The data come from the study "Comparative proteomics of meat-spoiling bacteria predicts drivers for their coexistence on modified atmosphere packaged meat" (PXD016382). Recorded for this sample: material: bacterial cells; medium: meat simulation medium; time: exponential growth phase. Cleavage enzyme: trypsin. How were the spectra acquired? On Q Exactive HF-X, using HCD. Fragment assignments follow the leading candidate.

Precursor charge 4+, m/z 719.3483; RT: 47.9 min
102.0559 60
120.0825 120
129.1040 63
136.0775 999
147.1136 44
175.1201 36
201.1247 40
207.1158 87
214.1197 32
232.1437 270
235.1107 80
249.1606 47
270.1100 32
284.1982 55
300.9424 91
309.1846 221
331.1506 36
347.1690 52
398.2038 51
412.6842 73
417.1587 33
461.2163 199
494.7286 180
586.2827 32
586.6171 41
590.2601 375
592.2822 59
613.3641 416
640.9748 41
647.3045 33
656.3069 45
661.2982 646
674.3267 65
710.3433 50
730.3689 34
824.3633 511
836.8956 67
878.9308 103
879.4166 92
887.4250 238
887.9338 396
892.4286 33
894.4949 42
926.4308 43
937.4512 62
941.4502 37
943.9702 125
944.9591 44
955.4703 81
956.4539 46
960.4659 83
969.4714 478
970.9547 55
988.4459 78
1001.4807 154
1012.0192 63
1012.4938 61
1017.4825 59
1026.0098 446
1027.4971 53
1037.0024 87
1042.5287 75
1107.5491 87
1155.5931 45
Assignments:
- y1 +R, 175.1201
- y2 +G, 232.1437
- y3 +D, 347.1690
- y4 +N, 461.2163
- y5 +E, 590.2601
- y6 +A, 661.2982
- y6^2+, 331.1506
- y7 +Y, 824.3633
- y7^2+, 412.6842
- y8 +L, 937.4512
- y14^2+, 836.8956
- y15^2+ +T, 887.4250
- y16^2+ +I, 943.9702
- y17^2+ +D, 1001.4807
- y18^2+ +A, 1037.0024
- y24^3+, 926.4308
- b3 +PGD, 270.1100
- b4 +K, 398.2038
- b6 +FE, 674.3267
- b9 +QAD, 988.4459
- b9^2+, 494.7286
- b13^2+, 730.3689
- b16^2+ +PMS, 887.9338
- b16^3+, 592.2822
- b17^2+ +Y, 969.4714
- b18^2+ +L, 1026.0098
- b19^2+ +Y, 1107.5491
- b6-H2O, 656.3069
- b16-H2O^2+, 878.9308
- b16-NH3^2+, 879.4166
- b17-H2O^2+, 960.4659
- b18-NH3^2+, 1017.4825
- internal YA-CO, 207.1158
- internal YA, 235.1107
- imm E, 102.0559
- imm F, 120.0825
- imm Y, 136.0775
Candidate sequences:
- PGDKFEQADITTRPMSYLYAENDGR: 0.99
Monoisotopic mass: 2873.3290 Da; Cleavages seen: 19 of 24; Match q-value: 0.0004